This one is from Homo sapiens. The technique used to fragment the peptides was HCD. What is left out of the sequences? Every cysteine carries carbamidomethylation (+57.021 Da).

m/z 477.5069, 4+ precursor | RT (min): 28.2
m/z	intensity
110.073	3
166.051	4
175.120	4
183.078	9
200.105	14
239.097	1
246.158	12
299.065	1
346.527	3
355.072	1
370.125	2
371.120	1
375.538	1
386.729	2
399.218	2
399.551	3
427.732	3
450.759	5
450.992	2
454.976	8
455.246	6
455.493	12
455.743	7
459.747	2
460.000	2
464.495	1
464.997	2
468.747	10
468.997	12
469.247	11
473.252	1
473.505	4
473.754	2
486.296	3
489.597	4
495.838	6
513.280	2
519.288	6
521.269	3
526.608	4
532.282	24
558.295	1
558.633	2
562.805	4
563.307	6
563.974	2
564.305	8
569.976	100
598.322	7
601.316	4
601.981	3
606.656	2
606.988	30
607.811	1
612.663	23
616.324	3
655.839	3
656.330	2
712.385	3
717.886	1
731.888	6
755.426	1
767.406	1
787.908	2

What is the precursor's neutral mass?
1905.998 Da, i.e. (m/z − 1.00728) × 4.

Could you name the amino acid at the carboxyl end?
It is arginine (R).

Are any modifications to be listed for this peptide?
None.

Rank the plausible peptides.
AQLQRDASHQIRQEAR [99%]

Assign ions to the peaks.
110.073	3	H immonium
166.051	4	?
175.120	4	y1
183.078	9	b2-NH3
200.105	14	b2
239.097	1	?
246.158	12	y2
299.065	1	?
346.527	3	y8³⁺
355.072	1	?
370.125	2	?
371.120	1	?
375.538	1	y9³⁺
386.729	2	y6²⁺
399.218	2	y10³⁺
399.551	3	y10³⁺ iso1
427.732	3	y14⁴⁺
450.759	5	y7²⁺
450.992	2	?
454.976	8	?
455.246	6	?
455.493	12	?
455.743	7	?
459.747	2	y15⁴⁺
460.000	2	y15⁴⁺ iso1
464.495	1	?
464.997	2	?
468.747	10	?
468.997	12	?
469.247	11	?
473.252	1	p-NH3⁴⁺
473.505	4	?
473.754	2	?
486.296	3	?
489.597	4	y12³⁺
495.838	6	?
513.280	2	int(LQRD)
519.288	6	y8²⁺
521.269	3	?
526.608	4	?
532.282	24	y13³⁺
558.295	1	?
558.633	2	?
562.805	4	y9²⁺
563.307	6	y9²⁺ iso1
563.974	2	?
564.305	8	?
569.976	100	y14³⁺
598.322	7	y10²⁺
601.316	4	?
601.981	3	?
606.656	2	?
606.988	30	?
607.811	1	?
612.663	23	y15³⁺
616.324	3	b11-NH3²⁺
655.839	3	y11²⁺
656.330	2	?
712.385	3	b6
717.886	1	?
731.888	6	?
755.426	1	y6-NH3
767.406	1	?
787.908	2	?